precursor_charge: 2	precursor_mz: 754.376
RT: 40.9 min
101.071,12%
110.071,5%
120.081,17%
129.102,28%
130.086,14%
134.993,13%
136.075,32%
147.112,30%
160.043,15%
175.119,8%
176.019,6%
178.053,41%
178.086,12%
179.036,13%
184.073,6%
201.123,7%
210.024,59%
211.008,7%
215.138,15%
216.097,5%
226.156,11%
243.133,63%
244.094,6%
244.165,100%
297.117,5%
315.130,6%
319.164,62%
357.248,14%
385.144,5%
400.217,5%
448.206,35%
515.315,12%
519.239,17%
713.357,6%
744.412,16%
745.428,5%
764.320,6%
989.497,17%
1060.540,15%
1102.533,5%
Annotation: 147.112 y1 +K; 244.165 y2 +P; 357.248 y3 +L; 515.315 y5 +SA; 744.412 y7 +TQ; 989.497 y9 +NM; 1060.540 y10 +A; 319.164 b2 +(ac)-YL; 448.206 b3 +E; 519.239 b4 +A; 764.320 b6 +NM; 129.102 y1-H2O; 130.086 y1-NH3; 226.156 y2-H2O; 178.086 a1; 215.138 internal LE-CO; 216.097 internal QS; 243.133 internal LE; 297.117 internal EAN-H2O; 315.130 internal EAN; 400.217 internal QSAL; 101.071 Q immonium; 136.075 Y immonium
Proposed sequence: (ac)-YLEANMTQSALPK
How sure: 99%
Calculated mass: 1506.7388 Da
Intensity explained: 70%
Cleavages seen: 8 of 12
From protein: Obg-like ATPase 1 (OLA1, Q9NTK5)
Residues: 282-294
Organism: Homo sapiens
Precursor neutral mass: 1506.737 Da
Stretches of unproven order: Y1-L2, N5-M6, T7-Q8, S9-A10

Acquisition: organism=Homo sapiens. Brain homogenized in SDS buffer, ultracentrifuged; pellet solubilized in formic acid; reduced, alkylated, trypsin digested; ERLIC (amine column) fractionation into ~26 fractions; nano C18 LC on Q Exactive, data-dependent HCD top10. Sample details: run type: fraction series; material: post-mortem brain tissue; clinical group: dementia; fraction: ERLIC fraction 06. Enzyme used for proteolysis: trypsin. Precursor fragmentation: HCD.